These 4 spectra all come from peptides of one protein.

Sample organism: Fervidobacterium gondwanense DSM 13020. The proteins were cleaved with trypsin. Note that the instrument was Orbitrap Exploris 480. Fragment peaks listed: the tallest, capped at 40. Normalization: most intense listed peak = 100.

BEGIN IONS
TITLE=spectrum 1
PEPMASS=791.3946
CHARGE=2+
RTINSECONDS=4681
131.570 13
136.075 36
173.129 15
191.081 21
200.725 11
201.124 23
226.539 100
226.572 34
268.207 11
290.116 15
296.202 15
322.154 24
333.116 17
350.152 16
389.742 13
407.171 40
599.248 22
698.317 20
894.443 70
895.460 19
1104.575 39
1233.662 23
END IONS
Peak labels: {"y4": 599.248, "y5": 698.317, "y7": 894.443, "y9": 1104.575, "b2": 350.152, "b3": 407.171, "a2": 322.154, "imm. Y": 136.075}
Top hit: YWGAPIPVVYC(cam)EK (0.99)

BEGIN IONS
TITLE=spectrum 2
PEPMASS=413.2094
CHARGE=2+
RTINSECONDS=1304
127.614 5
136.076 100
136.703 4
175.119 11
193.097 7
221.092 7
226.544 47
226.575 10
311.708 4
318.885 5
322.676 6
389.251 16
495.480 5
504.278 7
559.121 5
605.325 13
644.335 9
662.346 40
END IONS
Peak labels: {"y1": 175.119, "y3": 389.251, "y4": 504.278, "y5": 605.325, "y6": 662.346, "b2": 221.092, "y6-H2O": 644.335, "a2": 193.097, "imm. Y": 136.076}
Top hit: YGTDTLR (0.99)

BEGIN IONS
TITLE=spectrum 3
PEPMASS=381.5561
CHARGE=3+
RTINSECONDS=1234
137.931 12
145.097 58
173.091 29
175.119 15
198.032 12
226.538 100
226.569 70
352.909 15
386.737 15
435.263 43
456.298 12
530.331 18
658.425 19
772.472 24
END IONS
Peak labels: {"y1": 175.119, "y4": 530.331, "y5": 658.425, "y6": 772.472, "y6++": 386.737, "y7++": 435.263, "b2": 173.091, "a2": 145.097}
Top hit: TATPNKELLR (0.99)

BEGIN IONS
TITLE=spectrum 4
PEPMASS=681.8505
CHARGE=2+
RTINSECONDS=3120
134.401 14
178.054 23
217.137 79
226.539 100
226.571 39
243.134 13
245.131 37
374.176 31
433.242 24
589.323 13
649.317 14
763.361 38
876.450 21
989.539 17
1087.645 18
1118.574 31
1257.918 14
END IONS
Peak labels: {"y5": 433.242, "y7": 649.317, "y8": 763.361, "y9": 876.450, "y11": 1118.574, "b2": 245.131, "b3": 374.176, "a2": 217.137, "int(IE)": 243.134}
Top hit: MIELINSEGAGTK (0.99)

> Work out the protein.
Leucine--tRNA ligase (leuS, A0A1M7RUM5).

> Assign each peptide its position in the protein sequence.
YWGAPIPVVYCEK (427-439), YGTDTLR (596-602), MIELINSEGAGTK (639-651), TATPNKELLR (702-711).

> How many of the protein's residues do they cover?
Coverage by residue: 43 of 818 (5%).